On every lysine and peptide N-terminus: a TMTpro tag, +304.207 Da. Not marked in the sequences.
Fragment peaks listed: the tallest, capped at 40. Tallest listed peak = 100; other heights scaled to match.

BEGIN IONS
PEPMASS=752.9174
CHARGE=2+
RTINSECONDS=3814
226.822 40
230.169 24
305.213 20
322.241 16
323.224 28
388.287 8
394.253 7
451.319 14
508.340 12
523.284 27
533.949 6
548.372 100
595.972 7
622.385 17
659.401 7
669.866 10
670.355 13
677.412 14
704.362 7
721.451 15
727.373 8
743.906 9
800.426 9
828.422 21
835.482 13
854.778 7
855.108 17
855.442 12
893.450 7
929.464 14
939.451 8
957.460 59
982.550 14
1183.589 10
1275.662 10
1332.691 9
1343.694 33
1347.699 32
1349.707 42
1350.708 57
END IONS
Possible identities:
- W[+31.9898]FGTEPK | 0.90
Mass error: -1.1 ppm
Matched intensity: 45%
Bonds covered: 6 of 6
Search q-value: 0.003
Precursor neutral mass: 1503.820 Da
Peak identities: whole tag 305.213, y1 451.319, b1 523.284, y2 548.372, y3-H2O 659.401, b2 670.355, y3 677.412, b3 727.373, precursor-H2O^2 743.906, a4 800.426, b4 828.422, y5 835.482, a5 929.464, b5-H2O 939.451, b5 957.460, y6 982.550

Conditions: The protease here was trypsin. Instrument: Orbitrap Fusion Lumos.